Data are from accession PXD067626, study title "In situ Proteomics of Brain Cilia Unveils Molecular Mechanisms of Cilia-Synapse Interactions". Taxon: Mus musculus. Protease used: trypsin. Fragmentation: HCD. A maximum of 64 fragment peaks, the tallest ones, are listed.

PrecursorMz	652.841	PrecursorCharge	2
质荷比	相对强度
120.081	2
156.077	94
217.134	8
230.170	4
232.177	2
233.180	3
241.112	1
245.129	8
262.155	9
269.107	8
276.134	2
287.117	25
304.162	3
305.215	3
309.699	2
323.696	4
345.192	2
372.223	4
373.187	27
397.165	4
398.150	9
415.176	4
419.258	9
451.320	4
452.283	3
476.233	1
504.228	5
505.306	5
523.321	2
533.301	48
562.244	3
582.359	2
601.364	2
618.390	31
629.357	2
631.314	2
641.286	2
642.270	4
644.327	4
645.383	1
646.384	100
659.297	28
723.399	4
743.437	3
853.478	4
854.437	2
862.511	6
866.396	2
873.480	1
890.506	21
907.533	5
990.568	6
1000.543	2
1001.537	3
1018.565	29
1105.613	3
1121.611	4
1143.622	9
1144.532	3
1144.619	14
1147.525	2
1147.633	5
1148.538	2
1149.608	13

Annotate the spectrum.
b3+	646.384
y1+	156.077
b2+	533.301
a3+	618.390
b6+	1018.565
y5+	659.297
int. PFQ	373.187
y2+	287.117
b5+	890.506
b7+	1149.608
y3-NH3+	398.150
b1+	419.258
int. PF	245.129
y2-H2O+	269.107
int. PF-CO	217.134
a5+	862.511
a6+	990.568
a2+	505.306
int. PFQM	504.228
precursor-NH3++	644.327
y3-H2O+	397.165
y3+	415.176
a7+	1121.611
y5-NH3+	642.270
b6-NH3+	1001.537
b4+	743.437
whole tag	305.215
y4+	562.244
b3-NH3+	629.357
F immonium	120.081
int. FQ	276.134
b5-NH3+	873.480

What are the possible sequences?
[TMTpro]-NNIPFQMH, 99%

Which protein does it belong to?
Glutathione S-transferase theta-1 (Gstt1, Q64471), residues 24 to 31.

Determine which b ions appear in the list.
b1, b2, b3, b4, b5, b6 and b7.

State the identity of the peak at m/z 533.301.
The peak at m/z 533.301 is assigned to b2+, which represents the first 2 residues (NN), charge 1+.

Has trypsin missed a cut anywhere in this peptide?
No missed cleavages.